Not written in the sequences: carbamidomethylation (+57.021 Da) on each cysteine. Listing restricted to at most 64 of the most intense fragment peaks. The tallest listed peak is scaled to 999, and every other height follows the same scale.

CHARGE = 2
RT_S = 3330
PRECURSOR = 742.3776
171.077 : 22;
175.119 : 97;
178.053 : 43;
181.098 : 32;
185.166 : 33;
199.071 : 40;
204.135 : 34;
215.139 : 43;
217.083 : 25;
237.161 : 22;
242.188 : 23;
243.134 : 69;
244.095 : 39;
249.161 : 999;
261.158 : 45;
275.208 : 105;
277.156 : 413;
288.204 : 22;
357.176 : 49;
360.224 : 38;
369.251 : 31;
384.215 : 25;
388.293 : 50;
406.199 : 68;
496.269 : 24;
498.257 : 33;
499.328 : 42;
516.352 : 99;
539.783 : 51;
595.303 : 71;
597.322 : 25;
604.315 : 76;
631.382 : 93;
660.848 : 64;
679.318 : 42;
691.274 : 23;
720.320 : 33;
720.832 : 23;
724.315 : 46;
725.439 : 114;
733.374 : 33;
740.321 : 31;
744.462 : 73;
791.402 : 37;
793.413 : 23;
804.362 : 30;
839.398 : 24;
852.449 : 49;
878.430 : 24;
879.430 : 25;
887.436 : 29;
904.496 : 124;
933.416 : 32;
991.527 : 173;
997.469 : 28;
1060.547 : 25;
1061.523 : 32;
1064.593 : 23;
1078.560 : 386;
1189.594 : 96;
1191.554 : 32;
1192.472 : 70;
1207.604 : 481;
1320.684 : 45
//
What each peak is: 275.208 -> y2 +KK | 388.293 -> y3 +L | 516.352 -> y4 +Q | 631.382 -> y5 +D | 744.462 -> y6 +L | 904.496 -> y7 +C | 991.527 -> y8 +S | 496.269 -> y8++ | 1078.560 -> y9 +S | 539.783 -> y9++ | 1207.604 -> y10 +E | 1320.684 -> y11 +L | 660.848 -> y11++ | 277.156 -> b2 +YL | 406.199 -> b3 +E | 499.328 -> y4-NH3 | 1060.547 -> y9-H2O | 1189.594 -> y10-H2O | 595.303 -> y10-H2O++ | 249.161 -> a2 | 733.374 -> parent-H2O++ | 199.071 -> internal ES-H2O | 215.139 -> internal LE-CO | 217.083 -> internal ES | 242.188 -> internal LK | 243.134 -> internal LE | 244.095 -> internal DQ | 357.176 -> internal LDQ
Hits: {"YLESSCLDQLKK": "99%"}
Modified residues: only the fixed ones
Monoisotopic mass: 1482.7388 Da
Mass error: +1.2 ppm
Bonds covered: 10 of 11
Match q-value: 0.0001
Precursor neutral mass: 1482.741 Da
Residues whose order the peaks leave open: none

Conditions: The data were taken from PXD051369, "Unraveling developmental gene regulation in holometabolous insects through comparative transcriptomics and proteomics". The sample was sourced from Bombyx mori. Recorded for this sample: material: whole animal; time: pupa, day 3 post-pupation; stage: pupa. Digestion: trypsin. MS/MS on Orbitrap Exploris 480, fragmentation by HCD.